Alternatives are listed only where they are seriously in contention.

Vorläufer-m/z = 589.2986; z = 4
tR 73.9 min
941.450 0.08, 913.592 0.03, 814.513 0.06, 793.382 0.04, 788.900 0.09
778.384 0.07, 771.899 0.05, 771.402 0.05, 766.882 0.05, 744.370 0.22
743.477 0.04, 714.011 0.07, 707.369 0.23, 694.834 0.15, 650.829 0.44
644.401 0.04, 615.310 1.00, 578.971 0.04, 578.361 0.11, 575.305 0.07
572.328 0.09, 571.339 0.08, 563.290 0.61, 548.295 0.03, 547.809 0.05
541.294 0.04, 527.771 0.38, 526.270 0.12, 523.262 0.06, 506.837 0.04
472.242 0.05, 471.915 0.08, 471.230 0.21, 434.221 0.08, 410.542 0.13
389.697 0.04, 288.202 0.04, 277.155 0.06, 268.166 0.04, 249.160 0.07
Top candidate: FHPDIPAYIAPEEN[+0.9840]RELSVR (toss-up)
Neutral mass: 2353.165 Da
Assignments:
249.16  internal-YI-CO
277.16  internal-YI
389.70  b7++
410.54  y10+++
434.22  y11+++
471.23  b8++
471.92  y12+++
526.27  y13+++
527.77  b9++
563.29  b10++
615.31  y10++
650.83  y11++
707.37  y12++
778.38  b7
788.90  y13++
941.45  b8

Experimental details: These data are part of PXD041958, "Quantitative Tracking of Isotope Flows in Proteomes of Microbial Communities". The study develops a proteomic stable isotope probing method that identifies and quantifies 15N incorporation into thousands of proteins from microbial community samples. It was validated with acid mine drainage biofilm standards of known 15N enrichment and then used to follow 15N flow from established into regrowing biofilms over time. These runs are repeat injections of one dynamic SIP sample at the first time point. Chemoautotrophic acid mine drainage biofilms grown in laboratory bioreactors with (15NH4)2SO4 as nitrogen source; whole-cell protein extract digested and analysed by LC-MS/MS on an LTQ Orbitrap Velos with Orbitrap MS2. Sample conditions: organism: acid mine drainage microbial community; material: biofilm; time: time point 0; setting: laboratory bioreactor, 40 °C, aerobic. Protein cleavage by trypsin. MS2 spectra: CID, acquired on LTQ Orbitrap Velos.